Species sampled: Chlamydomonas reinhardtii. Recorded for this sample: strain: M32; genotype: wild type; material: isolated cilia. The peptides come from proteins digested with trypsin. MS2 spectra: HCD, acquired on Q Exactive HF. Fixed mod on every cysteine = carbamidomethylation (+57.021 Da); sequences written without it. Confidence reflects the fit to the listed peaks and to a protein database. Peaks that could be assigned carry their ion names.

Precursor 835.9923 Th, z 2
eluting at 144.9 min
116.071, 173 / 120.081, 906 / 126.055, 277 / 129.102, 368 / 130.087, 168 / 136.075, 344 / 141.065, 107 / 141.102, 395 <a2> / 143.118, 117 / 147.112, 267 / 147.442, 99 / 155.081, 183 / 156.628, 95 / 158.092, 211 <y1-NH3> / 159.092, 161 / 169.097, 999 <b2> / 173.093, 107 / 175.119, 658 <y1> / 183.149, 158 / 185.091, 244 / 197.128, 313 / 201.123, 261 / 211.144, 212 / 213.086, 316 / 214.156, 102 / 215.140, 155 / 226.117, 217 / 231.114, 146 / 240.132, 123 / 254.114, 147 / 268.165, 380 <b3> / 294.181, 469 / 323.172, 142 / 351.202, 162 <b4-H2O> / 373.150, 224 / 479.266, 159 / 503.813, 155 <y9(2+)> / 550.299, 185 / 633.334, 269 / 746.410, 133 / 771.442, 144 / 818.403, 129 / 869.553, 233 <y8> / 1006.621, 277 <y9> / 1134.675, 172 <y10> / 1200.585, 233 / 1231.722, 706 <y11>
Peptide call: PAVTAPQHAAVVLLQR (prob. 0.90)
PTMs: none | Chemical formula: C75H127N23O20 | Calculated mass: 1669.9628 Da | Precursor error: +4.4 ppm | Share of listed intensity explained: 36% | Observed mass: 1669.970 Da